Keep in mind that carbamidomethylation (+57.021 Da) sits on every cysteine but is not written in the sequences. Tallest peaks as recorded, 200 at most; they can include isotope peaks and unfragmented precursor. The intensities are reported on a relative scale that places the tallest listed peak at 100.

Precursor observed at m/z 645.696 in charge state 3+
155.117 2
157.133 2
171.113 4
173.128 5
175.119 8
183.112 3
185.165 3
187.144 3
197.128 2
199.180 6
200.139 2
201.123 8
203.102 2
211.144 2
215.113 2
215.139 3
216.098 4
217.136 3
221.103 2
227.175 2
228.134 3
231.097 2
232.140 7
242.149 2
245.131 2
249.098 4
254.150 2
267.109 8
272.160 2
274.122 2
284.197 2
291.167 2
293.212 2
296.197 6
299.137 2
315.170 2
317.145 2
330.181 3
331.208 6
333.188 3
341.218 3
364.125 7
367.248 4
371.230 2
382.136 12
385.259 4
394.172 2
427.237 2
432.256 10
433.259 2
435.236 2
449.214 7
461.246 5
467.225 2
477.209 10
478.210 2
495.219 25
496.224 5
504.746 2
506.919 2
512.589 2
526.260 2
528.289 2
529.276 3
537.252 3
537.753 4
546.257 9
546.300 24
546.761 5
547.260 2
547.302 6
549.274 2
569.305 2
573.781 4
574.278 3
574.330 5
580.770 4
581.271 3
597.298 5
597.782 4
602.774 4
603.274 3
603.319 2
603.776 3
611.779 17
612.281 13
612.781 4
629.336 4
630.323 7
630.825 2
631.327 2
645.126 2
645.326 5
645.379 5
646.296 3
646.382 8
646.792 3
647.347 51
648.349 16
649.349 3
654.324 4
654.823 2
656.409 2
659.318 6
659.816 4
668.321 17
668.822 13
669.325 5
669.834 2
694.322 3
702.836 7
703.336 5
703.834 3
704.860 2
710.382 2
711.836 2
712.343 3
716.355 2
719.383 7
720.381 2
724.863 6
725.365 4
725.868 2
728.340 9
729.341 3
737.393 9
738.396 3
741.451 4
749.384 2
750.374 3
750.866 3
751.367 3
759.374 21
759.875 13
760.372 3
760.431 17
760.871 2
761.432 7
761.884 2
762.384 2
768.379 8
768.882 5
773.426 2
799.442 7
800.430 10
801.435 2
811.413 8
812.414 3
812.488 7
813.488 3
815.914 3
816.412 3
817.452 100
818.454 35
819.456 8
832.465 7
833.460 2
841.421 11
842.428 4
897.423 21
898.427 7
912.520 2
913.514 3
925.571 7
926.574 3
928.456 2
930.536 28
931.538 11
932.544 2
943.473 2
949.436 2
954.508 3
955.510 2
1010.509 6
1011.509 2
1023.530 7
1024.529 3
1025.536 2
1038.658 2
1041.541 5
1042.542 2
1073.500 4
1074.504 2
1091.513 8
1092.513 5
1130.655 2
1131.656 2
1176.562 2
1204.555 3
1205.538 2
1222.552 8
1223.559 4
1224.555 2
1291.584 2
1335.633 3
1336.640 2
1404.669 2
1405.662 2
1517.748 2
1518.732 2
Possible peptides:
1. KITLAVDALICYLQASR	90%
Mods: only the fixed ones | Theoretical neutral mass: 1934.0659 Da | Explained intensity: 10% | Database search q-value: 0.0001 | Protein: Transcription-associated protein 1 (Nipped-A, Q8I8U7) | Species: Drosophila melanogaster | Observed mass: 1934.066 Da | Order not shown by the fragments: K1-A5, V6-D7, A15-S16
Fragment assignments: 175.12 is y1+, 333.19 is y3+, 371.23 is b7++, 449.21 is y7++, 461.25 is y4+, 574.33 is y5+, 704.86 is y12++, 719.38 is y6-H2O+, 720.38 is y6-H2O+ M+1, 737.39 is y6+, 738.40 is y6+ M+1, 741.45 is b7+, 812.49 is b8+, 813.49 is b8+ M+1, 897.42 is y7+, 898.43 is y7+ M+1, 925.57 is b9+, 926.57 is b9+ M+1, 1010.51 is y8+, 1011.51 is y8+ M+1, 1038.66 is b10+
Looks chimeric with: EHDIPKNDAAMLLSIIGITNTVGR (4+, m/z 645.35): 232.14 is y2+, 267.11 is b2+, 331.21 is y3+, 382.14 is b3+, 432.26 is y4+, 495.22 is b4+, 546.30 is y5+, 647.35 is y6+, 760.43 is y7+, 817.45 is y8+, 930.54 is y9+, 949.44 is b8+, 1091.51 is b10+, 1130.66 is y11+, 1222.55 is b11+, 1335.63 is b12+

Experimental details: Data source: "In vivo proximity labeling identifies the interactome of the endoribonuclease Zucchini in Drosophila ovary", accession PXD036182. The sample was obtained from Drosophila melanogaster. TurboID proximity labeling in Drosophila ovaries was used to map the proximal proteome of the piRNA biogenesis endoribonuclease Zucchini (Zuc). Biotinylated peptides from ovaries expressing Zuc-TurboID were compared with a control TurboID construct, here a nuclear export signal (NES) TurboID. Experimental condition: material: ovary; genotype: transgenic Zucchini-TurboID; treatment: bait: Zucchini-TurboID; extract: streptavidin-enriched biotinylated peptides. Protein cleavage by trypsin. Run on Orbitrap Eclipse, fragmented with HCD.